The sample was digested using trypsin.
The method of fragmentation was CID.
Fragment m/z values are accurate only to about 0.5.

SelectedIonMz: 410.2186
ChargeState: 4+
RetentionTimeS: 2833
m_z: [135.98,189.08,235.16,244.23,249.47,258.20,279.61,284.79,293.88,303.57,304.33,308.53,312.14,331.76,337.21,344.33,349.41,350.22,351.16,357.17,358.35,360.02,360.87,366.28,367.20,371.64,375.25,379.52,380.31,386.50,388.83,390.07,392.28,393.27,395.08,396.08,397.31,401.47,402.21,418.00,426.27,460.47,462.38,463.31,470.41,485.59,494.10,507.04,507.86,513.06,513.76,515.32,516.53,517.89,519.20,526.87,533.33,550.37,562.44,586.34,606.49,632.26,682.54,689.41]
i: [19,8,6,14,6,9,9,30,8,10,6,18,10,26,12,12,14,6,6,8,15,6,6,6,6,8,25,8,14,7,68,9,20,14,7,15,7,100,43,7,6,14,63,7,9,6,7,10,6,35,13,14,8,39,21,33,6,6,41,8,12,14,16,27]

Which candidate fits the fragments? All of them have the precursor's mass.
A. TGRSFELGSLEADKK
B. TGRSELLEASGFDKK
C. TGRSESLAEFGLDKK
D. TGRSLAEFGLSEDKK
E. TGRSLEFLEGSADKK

D fits best.

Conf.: near certain, 99%
Annotated peaks: 258.20 b5^2 or y2-NH3, 293.88 b6^2, 349.41 b7-H2O^2, 358.35 b7^2, 388.83 y7^2, 402.21 b4, 460.47 b9^2, 462.38 y8^2, 513.06 y14^3, 515.32 b5, 519.20 y4, 526.87 y9^2, 562.44 y10^2, 586.34 b6, 606.49 y5, 682.54 b13^2